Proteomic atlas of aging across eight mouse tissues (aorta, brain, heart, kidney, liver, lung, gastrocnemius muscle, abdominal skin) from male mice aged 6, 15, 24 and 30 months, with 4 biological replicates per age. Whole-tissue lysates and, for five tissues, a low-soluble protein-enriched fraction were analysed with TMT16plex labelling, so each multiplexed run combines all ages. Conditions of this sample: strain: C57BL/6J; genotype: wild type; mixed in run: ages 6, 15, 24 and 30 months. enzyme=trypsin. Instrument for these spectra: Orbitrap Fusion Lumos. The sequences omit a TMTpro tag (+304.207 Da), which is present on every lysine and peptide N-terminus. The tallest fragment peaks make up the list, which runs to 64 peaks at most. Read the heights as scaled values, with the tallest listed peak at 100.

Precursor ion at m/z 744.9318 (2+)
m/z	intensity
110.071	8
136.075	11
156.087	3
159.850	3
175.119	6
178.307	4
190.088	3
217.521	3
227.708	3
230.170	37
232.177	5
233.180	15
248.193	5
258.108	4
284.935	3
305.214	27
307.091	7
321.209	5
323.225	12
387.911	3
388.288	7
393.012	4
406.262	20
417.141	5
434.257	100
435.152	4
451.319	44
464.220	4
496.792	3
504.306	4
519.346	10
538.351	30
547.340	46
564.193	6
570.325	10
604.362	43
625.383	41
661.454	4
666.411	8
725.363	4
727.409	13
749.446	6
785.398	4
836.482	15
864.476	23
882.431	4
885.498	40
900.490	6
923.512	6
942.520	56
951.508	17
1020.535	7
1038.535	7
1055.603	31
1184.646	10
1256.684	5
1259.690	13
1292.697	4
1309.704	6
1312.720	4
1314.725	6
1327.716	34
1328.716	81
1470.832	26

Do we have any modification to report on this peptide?
No modifications to list.

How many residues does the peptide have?
8 residues.

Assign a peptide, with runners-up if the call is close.
* ELGPYSSK	confident

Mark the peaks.
  434.257 b1
  942.520 y6
  547.340 b2
  451.319 y1
  604.362 b3
  625.383 y3
  885.498 y5
  1055.603 y7
  538.351 y2
  305.214 whole tag
  864.476 b5
  406.262 a1
  951.508 b6
  836.482 a5
  136.075 imm Y
  519.346 a2
  1038.535 b7
  1020.535 b7-H2O
  923.512 a6

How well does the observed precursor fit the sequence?
theoretical_mz=744.9313; error=+0.6 ppm.

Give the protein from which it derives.
Calpain-2 catalytic subunit (Capn2, O08529), residues 62 to 69.

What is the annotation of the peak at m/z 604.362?
mz=604.362; ion=b3; description=the first 3 residues (ELG), charge 1+

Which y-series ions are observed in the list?
y1, y2, y3, y5, y6 and y7.